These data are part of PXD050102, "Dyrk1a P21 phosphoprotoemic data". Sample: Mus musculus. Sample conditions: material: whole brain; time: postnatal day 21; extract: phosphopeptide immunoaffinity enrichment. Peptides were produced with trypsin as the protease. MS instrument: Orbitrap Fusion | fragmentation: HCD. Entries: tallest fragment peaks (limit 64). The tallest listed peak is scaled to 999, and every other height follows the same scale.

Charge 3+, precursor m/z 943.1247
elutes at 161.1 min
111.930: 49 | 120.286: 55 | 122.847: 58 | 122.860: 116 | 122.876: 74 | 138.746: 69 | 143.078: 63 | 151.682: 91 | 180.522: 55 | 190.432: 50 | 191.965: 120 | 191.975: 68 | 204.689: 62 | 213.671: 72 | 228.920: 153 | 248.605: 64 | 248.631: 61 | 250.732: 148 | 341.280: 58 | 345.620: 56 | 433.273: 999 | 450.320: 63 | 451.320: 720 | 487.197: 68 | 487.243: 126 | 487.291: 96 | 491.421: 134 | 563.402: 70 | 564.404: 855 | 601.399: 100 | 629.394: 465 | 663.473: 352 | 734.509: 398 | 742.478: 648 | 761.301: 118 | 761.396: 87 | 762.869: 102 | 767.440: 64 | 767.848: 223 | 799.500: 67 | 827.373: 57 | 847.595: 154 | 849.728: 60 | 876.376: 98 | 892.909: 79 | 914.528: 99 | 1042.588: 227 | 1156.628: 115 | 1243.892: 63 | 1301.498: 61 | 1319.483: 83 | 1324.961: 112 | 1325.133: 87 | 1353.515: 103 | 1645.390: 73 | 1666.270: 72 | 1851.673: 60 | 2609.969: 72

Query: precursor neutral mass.
With 1.00728 as the proton mass, (m/z − 1.00728) × 3 = 2826.352 Da.

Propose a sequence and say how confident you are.
[+304.2071]-QPVIGDQNS[+79.9663]DS[+79.9663]DEMLAVLK[+304.2071] (firm, 99%)

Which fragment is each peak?
b1+ (433.273), y1+ (451.320), y2+ (564.404), a3+ (601.399), b3+ (629.394), y3+ (663.473), y4+ (734.509), b4+ (742.478), b5+ (799.500), y5+ (847.595), b6+ (914.528), b7+ (1042.588), b8+ (1156.628)

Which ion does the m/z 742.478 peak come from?
That's b4+ at m/z 742.478, in other words the first 4 residues (QPVI), charge 1+.

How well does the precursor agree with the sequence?
A theoretical m/z of 943.1209 puts the error at +4.0 ppm.

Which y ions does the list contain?
y1, y2, y3, y4 and y5.

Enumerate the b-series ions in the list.
b1, b3, b4, b5, b6, b7 and b8.